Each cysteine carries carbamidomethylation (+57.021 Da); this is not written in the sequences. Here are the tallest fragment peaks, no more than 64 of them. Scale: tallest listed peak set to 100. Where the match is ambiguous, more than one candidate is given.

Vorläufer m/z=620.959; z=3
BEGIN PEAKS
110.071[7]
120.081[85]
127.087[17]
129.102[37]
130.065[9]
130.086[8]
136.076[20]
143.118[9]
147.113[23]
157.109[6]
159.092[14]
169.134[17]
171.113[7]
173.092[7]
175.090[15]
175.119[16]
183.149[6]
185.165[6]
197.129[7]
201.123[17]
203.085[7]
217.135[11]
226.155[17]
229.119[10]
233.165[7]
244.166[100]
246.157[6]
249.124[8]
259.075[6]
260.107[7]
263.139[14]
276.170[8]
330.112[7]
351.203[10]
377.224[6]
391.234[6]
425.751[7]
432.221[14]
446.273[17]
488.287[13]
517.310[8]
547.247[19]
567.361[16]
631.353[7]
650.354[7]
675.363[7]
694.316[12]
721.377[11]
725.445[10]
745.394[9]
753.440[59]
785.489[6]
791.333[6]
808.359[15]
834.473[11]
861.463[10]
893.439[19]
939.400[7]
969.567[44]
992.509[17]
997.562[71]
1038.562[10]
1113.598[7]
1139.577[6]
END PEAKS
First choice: FNEGVYVLMNFN(deam)GEAR
Confidence: strong
Mods: deamidation on N12 | Calculated mass: 1859.8512 Da | Intensity explained: 20% | Cleavages seen: 7 of 15 | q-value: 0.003 | Species: Dehalobacter restrictus
Ion assignments: [(120.081, "immonium F"), (136.076, "immonium Y"), (547.247, "b5"), (175.119, "y1"), (808.359, "y7"), (432.221, "y4"), (694.316, "y6"), (939.400, "y8"), (246.157, "y2"), (157.109, "y1-H2O"), (791.333, "y7-NH3")]

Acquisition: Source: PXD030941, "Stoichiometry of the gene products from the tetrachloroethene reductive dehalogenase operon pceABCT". Taxon: Dehalobacter restrictus. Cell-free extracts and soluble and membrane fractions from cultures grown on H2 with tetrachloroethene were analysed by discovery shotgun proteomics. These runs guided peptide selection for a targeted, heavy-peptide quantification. The peptides result from digestion with trypsin. The mass spectrometer used was Orbitrap Exploris 480, with HCD as the fragmentation method.